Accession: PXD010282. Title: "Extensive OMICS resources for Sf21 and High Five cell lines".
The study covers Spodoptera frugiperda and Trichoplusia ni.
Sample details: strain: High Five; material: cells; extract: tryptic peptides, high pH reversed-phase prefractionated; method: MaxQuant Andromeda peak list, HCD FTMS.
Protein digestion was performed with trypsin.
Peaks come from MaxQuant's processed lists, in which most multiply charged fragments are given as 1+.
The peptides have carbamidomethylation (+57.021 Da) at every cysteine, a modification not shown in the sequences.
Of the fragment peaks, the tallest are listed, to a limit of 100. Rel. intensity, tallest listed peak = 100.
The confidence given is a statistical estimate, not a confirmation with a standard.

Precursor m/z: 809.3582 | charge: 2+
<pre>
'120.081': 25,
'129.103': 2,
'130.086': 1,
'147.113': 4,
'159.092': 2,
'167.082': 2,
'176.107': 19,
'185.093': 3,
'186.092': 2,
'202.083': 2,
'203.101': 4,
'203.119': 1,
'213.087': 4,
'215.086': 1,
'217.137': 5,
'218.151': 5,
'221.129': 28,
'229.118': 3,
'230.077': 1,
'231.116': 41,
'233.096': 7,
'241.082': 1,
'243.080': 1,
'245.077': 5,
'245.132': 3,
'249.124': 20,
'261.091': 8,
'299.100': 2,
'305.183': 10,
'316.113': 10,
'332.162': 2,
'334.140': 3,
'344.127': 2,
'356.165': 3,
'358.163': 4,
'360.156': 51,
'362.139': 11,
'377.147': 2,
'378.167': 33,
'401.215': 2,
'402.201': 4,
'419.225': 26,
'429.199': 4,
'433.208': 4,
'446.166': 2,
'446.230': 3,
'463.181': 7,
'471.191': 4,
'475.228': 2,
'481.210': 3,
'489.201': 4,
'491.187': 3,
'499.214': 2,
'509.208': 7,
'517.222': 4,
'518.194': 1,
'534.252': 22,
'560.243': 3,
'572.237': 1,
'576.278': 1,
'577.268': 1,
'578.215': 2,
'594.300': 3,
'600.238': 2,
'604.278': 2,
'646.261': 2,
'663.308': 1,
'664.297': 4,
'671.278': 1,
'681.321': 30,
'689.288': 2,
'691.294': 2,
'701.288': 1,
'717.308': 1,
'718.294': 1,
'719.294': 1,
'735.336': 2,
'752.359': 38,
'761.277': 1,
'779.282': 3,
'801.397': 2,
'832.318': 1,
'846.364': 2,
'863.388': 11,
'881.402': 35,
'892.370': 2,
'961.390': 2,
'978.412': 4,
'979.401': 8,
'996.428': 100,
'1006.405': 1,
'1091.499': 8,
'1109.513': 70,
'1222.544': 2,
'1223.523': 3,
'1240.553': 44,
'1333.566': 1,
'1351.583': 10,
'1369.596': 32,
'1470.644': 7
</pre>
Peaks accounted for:
147.113 y1
218.151 y2
305.183 y3
419.225 y4
534.252 y5
681.321 y6
752.359 y7
881.402 y8
996.428 y9
1109.513 y10
1240.553 y11
1369.596 y12
1470.644 y13
249.124 b2
378.167 b3
509.208 b4
129.103 y1-H2O
130.086 y1-NH3
401.215 y4-H2O
402.201 y4-NH3
517.222 y5-NH3
663.308 y6-H2O
664.297 y6-NH3
735.336 y7-NH3
863.388 y8-H2O
978.412 y9-H2O
979.401 y9-NH3
1091.499 y10-H2O
1222.544 y11-H2O
1223.523 y11-NH3
1351.583 y12-H2O
231.116 b2-H2O
360.156 b3-H2O
604.278 b5-H2O
221.129 a2
481.210 a4
202.083 int NS
217.137 int ML-CO
229.118 int LD
230.077 int DN
233.096 int EM-CO
243.080 int EM-H2O
245.077 int DE
245.132 int ML
261.091 int EM
316.113 int DEA
334.140 int AFD
344.127 int TEM-H2O
358.163 int LDE
362.139 int TEM
377.147 int FDN
429.199 int LDEA
463.181 int DEAF
489.201 int EMLD
120.081 F immonium
Potential peptides:
1) FTEMLDEAFDNSAK (0.99)
PTMs: none | Molecular formula: C70H104N16O26S | Precursor mass error: -0.6 ppm | Species: Trichoplusia ni